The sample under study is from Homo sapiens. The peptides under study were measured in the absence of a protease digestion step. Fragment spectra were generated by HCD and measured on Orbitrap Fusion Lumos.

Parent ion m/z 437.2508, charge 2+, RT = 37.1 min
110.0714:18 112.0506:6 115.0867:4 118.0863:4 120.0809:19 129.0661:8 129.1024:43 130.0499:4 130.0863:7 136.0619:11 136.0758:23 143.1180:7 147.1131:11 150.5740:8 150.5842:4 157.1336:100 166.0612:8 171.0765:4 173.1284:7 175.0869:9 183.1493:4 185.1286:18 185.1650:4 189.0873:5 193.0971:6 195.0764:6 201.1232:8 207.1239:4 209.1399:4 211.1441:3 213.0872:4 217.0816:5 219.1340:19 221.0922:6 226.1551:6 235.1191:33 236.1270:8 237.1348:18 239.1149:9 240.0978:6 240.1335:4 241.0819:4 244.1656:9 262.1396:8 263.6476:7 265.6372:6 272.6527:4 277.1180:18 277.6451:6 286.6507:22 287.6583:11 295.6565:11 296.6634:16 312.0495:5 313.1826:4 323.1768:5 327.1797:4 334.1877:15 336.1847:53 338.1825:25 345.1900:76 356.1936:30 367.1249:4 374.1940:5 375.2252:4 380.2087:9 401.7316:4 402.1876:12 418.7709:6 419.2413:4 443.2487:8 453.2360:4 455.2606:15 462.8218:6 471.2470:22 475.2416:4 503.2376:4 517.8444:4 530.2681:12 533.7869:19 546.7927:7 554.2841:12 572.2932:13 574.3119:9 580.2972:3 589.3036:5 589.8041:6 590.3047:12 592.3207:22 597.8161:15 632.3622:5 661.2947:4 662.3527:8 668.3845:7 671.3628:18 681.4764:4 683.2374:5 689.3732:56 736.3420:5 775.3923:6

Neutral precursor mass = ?
The value is 872.487 Da, the product of (m/z − 1.00728) and 2.

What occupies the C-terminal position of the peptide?
Valine (V).

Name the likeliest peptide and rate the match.
- ALPHVHTV: 99%

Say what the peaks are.
157.1336  a2
345.1900  y6^2+
689.3732  y6
336.1847  y6-18^2+
235.1191  internal-PH
356.1936  y3
338.1825  y3-18
592.3207  y5
471.2470  internal-PHVH
219.1340  y2
671.3628  y6-18
237.1348  internal-HV
185.1286  b2
110.0714  Imm-H
296.6634  y5^2+
455.2606  y4
334.1877  internal-PHV
572.2932  internal-PHVHT
287.6583  y5-18^2+
574.3119  y5-18
239.1149  internal-HT
201.1232  y2-18
374.1940  internal-HVH
475.2416  internal-HVHT
183.1493  internal-LP-28
401.7316  y7^2+
209.1399  internal-HV-28
207.1239  internal-PH-28
419.2413  b4
118.0863  y1
211.1441  internal-LP

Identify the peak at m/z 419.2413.
m/z 419.2413 represents b4, namely the first 4 residues (ALPH), charge 1+.